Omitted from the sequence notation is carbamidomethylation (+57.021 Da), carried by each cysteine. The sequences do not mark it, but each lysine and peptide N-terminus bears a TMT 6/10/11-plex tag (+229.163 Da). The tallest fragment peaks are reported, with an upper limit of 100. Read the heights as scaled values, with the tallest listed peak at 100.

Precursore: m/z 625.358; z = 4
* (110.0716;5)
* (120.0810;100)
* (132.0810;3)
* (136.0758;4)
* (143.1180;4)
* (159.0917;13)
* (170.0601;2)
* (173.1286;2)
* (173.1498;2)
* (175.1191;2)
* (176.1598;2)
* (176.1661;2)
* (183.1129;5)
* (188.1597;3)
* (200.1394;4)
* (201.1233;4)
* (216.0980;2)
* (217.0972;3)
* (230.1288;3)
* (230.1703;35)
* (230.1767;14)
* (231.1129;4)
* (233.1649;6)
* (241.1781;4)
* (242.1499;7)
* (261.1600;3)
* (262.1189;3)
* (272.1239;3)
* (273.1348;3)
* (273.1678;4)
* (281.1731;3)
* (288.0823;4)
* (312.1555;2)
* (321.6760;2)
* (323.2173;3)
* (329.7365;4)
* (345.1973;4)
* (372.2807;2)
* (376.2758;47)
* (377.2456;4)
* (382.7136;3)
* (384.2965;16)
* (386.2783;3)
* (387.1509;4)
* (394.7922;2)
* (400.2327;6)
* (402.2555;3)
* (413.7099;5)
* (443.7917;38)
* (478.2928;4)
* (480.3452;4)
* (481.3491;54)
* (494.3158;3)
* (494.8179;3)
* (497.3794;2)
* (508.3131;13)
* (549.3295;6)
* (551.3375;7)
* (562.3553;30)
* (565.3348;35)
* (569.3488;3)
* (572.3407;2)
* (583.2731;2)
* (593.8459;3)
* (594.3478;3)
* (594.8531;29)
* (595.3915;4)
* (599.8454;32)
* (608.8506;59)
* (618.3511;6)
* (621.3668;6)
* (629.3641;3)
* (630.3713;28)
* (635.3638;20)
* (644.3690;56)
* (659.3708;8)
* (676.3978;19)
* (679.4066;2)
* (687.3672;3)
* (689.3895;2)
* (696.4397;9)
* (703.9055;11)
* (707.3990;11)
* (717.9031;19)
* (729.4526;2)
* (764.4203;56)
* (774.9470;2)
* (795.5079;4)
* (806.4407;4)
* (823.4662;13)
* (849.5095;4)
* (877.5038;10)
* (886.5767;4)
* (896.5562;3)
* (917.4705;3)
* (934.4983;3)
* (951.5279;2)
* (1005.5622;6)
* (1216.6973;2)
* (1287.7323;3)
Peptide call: AKLDENSAFLQFNWK - confident, 99%
Mods: only the fixed ones
Elemental formula: C108[13C]12H183N24[15N]3O30
Calculated mass: 2497.3938 Da
Explained intensity: 57%
Taxon: Homo sapiens
Observed mass: 2497.403 Da
What each peak is: imm(F) 120.0810 | b7 2+ 608.8506 | b8 2+ 644.3690 | y1 376.2758 | b4 2+ 443.7917 | cleaved tag 230.1703 | b6 2+ 565.3348 | b7-H2O 2+ 599.8454 | y2 562.3553 | b8-H2O 2+ 635.3638 | y3 676.3978 | b9 2+ 717.9031 | imm(W) 159.0917 | b5 2+ 508.3131 | y4 823.4662 | y3-NH3 659.3708 | LQ internal 242.1499 | FL-CO internal 233.1649 | y2-NH3 2+ 273.1678 | b4 886.5767 | y4-NH3 806.4407 | b2 2+ 329.7365 | y5-NH3 934.4983 | b8 1287.7323 | b3 2+ 386.2783 | FL internal 261.1600 | FN internal 262.1189 | y5 951.5279 | b7 1216.6973

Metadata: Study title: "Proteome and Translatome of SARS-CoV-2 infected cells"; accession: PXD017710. Sample organism: Homo sapiens. Proteins were subjected to digestion with trypsin. Instrument: Q Exactive HF (fragmentation by HCD).